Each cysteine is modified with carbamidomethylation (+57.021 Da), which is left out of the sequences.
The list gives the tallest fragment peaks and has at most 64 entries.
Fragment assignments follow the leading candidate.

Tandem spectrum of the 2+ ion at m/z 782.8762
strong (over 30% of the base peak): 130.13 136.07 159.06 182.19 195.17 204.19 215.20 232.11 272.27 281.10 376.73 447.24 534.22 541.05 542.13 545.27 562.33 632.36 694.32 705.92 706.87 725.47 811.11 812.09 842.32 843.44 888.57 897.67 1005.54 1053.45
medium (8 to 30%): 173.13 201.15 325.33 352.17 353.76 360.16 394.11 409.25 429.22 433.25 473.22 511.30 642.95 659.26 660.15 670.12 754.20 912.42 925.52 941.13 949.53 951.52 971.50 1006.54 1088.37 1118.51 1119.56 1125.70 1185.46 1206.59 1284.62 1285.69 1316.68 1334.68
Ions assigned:
y2 +YV 281.10
y5 +HDV 632.36
y7 +PL 842.32
y8 +Y 1005.54
y9 +I 1118.51
b2 +AC 232.11
b3 +Q 360.16
b4 +S 447.24
b10 1185.46
b11 +V 1284.62
b11^2+ 642.95
y11-17 1316.68
b4-18 429.22
a2 204.19
immonium Y 136.07
y8 13C 1006.54
Rank 1: ACQSIYPLHDVYV
Confidence: 0.99
Error: -0.8 ppm
Intensity explained: 31%
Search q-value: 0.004
Organism: Danio rerio
Termini: one end was not made by the enzyme

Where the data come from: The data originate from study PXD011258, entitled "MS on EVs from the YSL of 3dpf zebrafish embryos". organism=Danio rerio. Sample conditions: material: extracellular vesicles. enzyme=trypsin. Note that the data were acquired on LTQ Orbitrap with HCD fragmentation. Expect fragment mass errors of up to 0.5 m/z.